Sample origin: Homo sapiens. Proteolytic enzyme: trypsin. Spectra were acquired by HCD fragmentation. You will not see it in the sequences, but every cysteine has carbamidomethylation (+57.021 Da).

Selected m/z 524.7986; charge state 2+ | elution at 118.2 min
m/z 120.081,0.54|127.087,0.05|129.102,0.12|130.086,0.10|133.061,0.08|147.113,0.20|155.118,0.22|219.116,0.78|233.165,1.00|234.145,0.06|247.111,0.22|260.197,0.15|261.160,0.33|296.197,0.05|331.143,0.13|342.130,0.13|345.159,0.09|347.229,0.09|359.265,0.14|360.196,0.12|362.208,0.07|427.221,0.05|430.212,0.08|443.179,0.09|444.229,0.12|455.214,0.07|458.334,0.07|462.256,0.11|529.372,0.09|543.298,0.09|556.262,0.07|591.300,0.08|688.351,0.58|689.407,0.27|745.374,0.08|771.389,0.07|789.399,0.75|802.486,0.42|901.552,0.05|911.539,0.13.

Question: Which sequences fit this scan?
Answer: M[+15.9949]VLCAVVLK
Probability correct: 0.99

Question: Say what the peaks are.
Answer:
129.102: y1-H2O
130.086: y1-NH3
147.113: y1
219.116: a2
247.111: b2
260.197: y2
296.197: b3-CH4SO
331.143: int(CAV)
345.159: int(LCA)
359.265: y3
360.196: b3
430.212: int(CAVV)
444.229: int(VLCA)
458.334: y4
529.372: y5
689.407: y6
771.389: b7-H2O
789.399: b7
802.486: y7
901.552: y8
Looks chimeric with: FITPEDLSK, charge 2, m/z 525.28; its peaks: y2 234.145, b2 261.160, y3 347.229, b3 362.208, y4 462.256, y5 591.300, y6 688.351